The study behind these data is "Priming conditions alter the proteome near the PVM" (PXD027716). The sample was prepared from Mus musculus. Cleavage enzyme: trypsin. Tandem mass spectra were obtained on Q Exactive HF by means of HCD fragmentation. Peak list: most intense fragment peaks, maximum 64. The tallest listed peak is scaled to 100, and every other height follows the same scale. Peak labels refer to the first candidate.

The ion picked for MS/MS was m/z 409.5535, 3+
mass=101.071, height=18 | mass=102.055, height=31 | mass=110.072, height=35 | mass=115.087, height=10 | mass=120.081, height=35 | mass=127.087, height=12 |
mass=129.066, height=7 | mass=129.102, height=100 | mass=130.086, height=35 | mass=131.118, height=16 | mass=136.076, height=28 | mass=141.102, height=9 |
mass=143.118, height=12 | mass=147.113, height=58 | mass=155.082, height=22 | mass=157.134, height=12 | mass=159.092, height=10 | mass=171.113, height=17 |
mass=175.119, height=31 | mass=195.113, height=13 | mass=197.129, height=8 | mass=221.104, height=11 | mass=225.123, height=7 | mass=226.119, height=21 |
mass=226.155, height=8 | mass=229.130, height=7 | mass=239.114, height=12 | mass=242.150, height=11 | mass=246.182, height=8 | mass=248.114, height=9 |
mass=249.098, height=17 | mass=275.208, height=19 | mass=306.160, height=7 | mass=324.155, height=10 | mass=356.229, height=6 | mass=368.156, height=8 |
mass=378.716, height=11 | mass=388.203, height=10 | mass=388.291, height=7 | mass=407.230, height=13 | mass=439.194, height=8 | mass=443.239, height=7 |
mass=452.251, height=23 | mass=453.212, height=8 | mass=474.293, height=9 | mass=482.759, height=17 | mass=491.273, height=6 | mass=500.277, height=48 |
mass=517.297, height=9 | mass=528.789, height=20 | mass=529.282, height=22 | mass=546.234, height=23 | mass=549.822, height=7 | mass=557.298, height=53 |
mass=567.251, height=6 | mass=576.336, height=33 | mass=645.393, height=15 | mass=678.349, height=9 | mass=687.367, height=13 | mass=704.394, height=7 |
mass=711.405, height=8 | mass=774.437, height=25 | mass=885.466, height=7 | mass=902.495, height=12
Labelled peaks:
- imm E, 102.055
- y1-H2O, 129.102
- y1-NH3, 130.086
- y1, 147.113
- b2, 226.155
- y2, 246.182
- y7^2, 388.203
- b4, 452.251
- y4, 474.293
- y6, 678.349
- y7-CH4SO, 711.405
Sequence: KPPEPGM[+15.9949]EVVK
Confidence: 90%
Competing matches: -
Formula: C54H91N13O17S
Matched intensity: 27%
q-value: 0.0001
Protein: Phosphoribosylformylglycinamidine synthase (Pfas, Q5SUR0)
Organism: Mus musculus
Observed mass: 1225.639 Da
Order not shown by the fragments: K1-P2, P3-E4, G6-M7, E8-V9